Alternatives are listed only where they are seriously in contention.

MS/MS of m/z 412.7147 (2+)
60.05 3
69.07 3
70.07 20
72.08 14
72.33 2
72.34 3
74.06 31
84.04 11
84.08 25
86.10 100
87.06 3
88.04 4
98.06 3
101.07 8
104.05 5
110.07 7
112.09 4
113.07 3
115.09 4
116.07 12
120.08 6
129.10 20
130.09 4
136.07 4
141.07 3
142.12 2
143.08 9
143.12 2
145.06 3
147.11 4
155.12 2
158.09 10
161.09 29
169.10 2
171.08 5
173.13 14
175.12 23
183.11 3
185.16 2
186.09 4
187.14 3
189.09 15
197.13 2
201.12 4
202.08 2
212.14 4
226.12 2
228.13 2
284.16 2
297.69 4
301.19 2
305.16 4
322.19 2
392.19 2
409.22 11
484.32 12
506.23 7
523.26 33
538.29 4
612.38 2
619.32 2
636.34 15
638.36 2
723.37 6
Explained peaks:
ion	m/z
y1	175.12
y2	322.19
y3	409.22
y4	523.26
y5	636.34
y6	723.37
b2	189.09
y1-NH3	158.09
y2-NH3	305.16
y3-NH3	392.19
y4-NH3	506.23
y5-NH3	619.32
b2-H2O	171.08
b3-H2O	284.16
a1	74.06
a2	161.09
int SI-CO	173.13
int SI-H2O	183.11
int SI	201.12
int NS	202.08
int IN	228.13
imm. S	60.05
imm. L/I	86.10
imm. N	87.06
imm. R-NH3	112.09
imm. F	120.08
Peptide candidates: {"TSINSFR": 0.99}
Modified residues: none; Precursor mass error: -4.8 ppm; Backbone bonds with an ion: 6 of 6; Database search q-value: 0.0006; From protein: 2-dehydro-3-deoxyphosphooctonate aldolase (kdsA, A0A0K2GGE4)

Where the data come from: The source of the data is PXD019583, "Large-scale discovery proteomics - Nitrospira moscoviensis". The sample comes from Nitrospira moscoviensis. Experimental condition: run type: fraction series; strain: M-1; genome: NZ_CP011801.1; material: cells; medium: NOB mineral salts medium with nitrite; setting: membrane bioreactor, steady state; extract: soluble protein fraction, high pH reversed-phase fractionated; fraction: high pH fraction 3. Digestion: trypsin. The peptides were measured on Q Exactive.